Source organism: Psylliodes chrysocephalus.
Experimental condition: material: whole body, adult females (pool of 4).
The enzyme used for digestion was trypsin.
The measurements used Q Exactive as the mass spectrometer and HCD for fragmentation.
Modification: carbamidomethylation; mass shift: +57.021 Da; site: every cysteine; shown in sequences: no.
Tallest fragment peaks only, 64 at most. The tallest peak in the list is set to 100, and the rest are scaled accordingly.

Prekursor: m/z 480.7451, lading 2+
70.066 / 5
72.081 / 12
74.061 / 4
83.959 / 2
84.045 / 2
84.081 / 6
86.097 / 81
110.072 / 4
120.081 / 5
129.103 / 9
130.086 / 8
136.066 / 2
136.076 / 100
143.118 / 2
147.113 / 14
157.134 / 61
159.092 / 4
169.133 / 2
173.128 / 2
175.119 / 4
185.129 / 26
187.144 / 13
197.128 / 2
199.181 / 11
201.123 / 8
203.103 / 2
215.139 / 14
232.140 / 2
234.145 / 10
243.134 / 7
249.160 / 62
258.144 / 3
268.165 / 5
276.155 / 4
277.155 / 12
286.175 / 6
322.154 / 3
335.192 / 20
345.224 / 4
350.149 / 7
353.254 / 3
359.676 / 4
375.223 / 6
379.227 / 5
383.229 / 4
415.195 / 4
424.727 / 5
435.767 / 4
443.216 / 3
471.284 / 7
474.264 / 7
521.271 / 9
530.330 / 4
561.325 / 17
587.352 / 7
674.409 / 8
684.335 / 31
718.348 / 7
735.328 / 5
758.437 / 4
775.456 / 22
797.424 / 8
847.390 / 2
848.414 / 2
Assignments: {"y1": 147.113, "y2": 234.145, "y3": 335.192, "y4": 521.271, "y5": 684.335, "y6": 797.424, "b2": 277.155, "y1-H2O": 129.103, "y1-NH3": 130.086, "a2": 249.160, "YW-CO internal": 322.154, "YW internal": 350.149, "T immonium": 74.061, "K-NH3 immonium": 84.081, "L/I immonium": 86.097, "Y immonium": 136.076, "W immonium": 159.092}
Likeliest peptide: YLYWTSK (confidence 99%)
Mods: none | Elemental formula: C48H65N9O12 | Error: +0.4 ppm | Matched intensity: 53% | Backbone bonds with an ion: 6 of 6 | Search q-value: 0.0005 | Protein: Fumarylacetoacetase (PSYICH_LOCUS9502, A0A9P0GG31) | Protein's organism: Psylliodes chrysocephalus
Probable second peptide in the scan: ALTISVVEK (2+), giving b2 185.129, y2 276.155, b3 286.175, y3 375.223, y5 561.325, y6 674.409, y7 775.456